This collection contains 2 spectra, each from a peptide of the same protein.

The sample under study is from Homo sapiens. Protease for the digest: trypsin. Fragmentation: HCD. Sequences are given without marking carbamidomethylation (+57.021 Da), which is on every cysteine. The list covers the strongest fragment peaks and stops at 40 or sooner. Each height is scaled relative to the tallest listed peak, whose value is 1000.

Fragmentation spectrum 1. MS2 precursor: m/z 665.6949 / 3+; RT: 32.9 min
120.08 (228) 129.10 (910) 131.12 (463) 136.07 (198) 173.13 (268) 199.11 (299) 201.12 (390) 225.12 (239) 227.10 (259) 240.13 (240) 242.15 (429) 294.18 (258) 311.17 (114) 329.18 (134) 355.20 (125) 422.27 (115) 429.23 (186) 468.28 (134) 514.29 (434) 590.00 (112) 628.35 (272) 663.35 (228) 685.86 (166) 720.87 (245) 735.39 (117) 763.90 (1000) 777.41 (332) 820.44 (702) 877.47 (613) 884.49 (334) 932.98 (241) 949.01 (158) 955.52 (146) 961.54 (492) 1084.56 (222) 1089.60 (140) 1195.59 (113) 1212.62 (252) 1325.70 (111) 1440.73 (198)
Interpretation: IQSLLDIQEKEFEKFK - 99%
Annotation:
294.18  y2
422.27  y3
955.52  y7
1084.56  y8
1212.62  y9
1325.70  y10
663.35  y10^2
1440.73  y11
720.87  y11^2
777.41  y12^2
877.47  y14^2
242.15  b2
329.18  b3
129.10  y1-H2O
1195.59  y9-NH3
932.98  y15-NH3^2
225.12  b2-NH3
311.17  b3-H2O
429.23  int(SLLD)
120.08  immonium F

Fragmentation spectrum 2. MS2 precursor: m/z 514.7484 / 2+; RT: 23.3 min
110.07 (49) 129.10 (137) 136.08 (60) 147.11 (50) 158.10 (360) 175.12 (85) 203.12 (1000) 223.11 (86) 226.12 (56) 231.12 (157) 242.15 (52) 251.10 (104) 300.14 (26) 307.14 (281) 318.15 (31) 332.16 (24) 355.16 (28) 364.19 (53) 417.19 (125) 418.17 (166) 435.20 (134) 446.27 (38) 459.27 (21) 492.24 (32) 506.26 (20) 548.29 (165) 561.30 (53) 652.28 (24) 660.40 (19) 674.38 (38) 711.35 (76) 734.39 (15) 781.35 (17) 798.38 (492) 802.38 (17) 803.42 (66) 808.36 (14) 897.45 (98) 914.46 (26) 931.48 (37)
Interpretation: MVSYIQCK - 99%
Annotation:
147.11  y1
307.14  y2
435.20  y3
548.29  y4
711.35  y5
798.38  y6
897.45  y7
231.12  b2
318.15  b3
129.10  y1-H2O
417.19  y3-H2O
418.17  y3-NH3
781.35  y6-NH3
300.14  b3-H2O
203.12  a2
223.11  int(SY-CO)
242.15  int(IQ)
251.10  int(SY)
364.19  int(SYI)
492.24  int(SYIQ)
136.08  immonium Y

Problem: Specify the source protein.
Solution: Ubiquitin carboxyl-terminal hydrolase 7 (USP7, Q93009).

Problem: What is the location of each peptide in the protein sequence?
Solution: MVSYIQCK (328-335), IQSLLDIQEKEFEKFK (1024-1039).

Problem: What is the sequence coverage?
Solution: Covered residues: 24/1102 (2%).